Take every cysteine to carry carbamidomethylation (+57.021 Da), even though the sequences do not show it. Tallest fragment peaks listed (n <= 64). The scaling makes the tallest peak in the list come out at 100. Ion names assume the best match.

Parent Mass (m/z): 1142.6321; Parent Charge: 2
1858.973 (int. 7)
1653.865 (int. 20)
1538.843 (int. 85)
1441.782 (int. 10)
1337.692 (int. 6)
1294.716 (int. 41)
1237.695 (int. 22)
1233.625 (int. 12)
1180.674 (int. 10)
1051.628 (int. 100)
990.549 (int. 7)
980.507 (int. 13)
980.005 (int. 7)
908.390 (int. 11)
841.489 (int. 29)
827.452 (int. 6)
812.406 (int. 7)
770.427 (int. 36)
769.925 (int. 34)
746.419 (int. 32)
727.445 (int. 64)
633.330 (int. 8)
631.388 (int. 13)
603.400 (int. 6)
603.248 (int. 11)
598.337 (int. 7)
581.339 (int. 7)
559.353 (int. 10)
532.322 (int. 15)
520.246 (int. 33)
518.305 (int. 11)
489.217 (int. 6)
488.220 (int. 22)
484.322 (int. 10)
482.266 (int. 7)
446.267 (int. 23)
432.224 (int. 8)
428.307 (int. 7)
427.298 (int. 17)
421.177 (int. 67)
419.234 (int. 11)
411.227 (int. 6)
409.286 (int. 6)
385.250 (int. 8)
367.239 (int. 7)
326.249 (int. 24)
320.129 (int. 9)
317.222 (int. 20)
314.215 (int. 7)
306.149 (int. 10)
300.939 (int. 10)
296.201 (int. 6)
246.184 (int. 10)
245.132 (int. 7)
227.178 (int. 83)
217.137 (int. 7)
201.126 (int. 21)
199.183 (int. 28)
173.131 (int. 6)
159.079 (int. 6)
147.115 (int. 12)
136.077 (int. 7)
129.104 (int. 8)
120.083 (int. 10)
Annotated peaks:
y1 +K: 147.115
y2 +V: 246.184
y3 +A: 317.222
y4 +E: 446.267
y5 +L: 559.353
y7 +PA: 727.445
y8 +N: 841.489
y10 +PI: 1051.628
y11 +E: 1180.674
y12 +G: 1237.695
y13 +G: 1294.716
y14 +F: 1441.782
y15 +P: 1538.843
y15^2: 769.925
y16 +D: 1653.865
y19^2 +TGF: 980.005
b2 +IL: 227.178
b3 +V: 326.249
b4 +T: 427.298
b5 +G: 484.322
b6 +F: 631.388
b7 +D: 746.419
b9 +PF: 990.549
b12 +GGE: 1233.625
y1-18: 129.104
b4-18: 409.286
a2: 199.183
internal TG: 159.079
internal VT-28: 173.131
internal VT: 201.126
internal PF-28: 217.137
internal PF: 245.132
internal TGF: 306.149
internal GFD: 320.129
internal PALE: 411.227
internal TGFD: 421.177
internal PALEA: 482.266
internal PFGGE: 488.220
internal PALEAV: 581.339
Imm-F: 120.083
y15^2 M+1: 770.427
y19^2 M+1: 980.507
Best match: ILVTGFDPFGGEPINPALEAVK (99%)
PTMs: none
Chemical formula: C107H166N24O31
Theoretical neutral mass: 2283.2151 Da
Explained intensity: 82%
Bonds covered: 18 of 21
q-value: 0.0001
Order not shown by the fragments: P13-I14, P16-A17

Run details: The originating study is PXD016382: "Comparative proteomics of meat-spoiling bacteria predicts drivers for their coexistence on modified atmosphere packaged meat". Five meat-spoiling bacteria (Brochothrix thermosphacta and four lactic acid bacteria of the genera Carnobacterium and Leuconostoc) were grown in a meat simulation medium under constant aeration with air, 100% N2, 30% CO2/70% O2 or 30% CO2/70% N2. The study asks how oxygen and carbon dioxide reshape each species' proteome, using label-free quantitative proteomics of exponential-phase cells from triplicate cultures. Recorded for this sample: material: bacterial cells; medium: meat simulation medium; time: exponential growth phase. Digestion: trypsin. Acquisition: HCD on Q Exactive HF-X.